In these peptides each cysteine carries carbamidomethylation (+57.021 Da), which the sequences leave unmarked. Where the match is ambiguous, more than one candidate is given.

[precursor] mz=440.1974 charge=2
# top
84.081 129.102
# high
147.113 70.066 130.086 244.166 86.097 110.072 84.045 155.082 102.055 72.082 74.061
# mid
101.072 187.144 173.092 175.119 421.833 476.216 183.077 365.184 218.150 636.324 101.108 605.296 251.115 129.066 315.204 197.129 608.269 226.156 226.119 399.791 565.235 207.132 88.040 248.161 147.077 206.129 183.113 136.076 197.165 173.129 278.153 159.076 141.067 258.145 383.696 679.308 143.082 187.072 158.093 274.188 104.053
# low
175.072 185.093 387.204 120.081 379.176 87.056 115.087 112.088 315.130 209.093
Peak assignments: 147.113: y1 +K, 278.153: y2 +M, 365.184: y3 +S, 608.269: y5 +DQ, 679.308: y6 +A, 129.102: y1-H2O, 130.086: y1-NH3, 476.216: y4-NH3, 183.077: b2-H2O, 102.055: a1, 173.092: a2, 315.130: ADQ internal, 84.045: immonium E-H2O, 84.081: immonium K-NH3, 88.040: immonium D, 101.072: immonium Q, 101.108: immonium K, 104.053: immonium M
Sequences that fit: {"EAADQSMK": 0.99}
Modifications: none; Calculated mass: 878.3804 Da; Share of listed intensity explained: 51%; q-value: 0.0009; Neutral mass: 878.380 Da

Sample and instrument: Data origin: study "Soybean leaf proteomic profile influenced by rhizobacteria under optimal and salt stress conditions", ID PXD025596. Derived from Glycine max. Recorded for this sample: material: leaf; setting: growth chamber, vermiculite; time: 28 days after planting. enzyme=trypsin. The mass spectrometer used for acquisition was Q Exactive HF.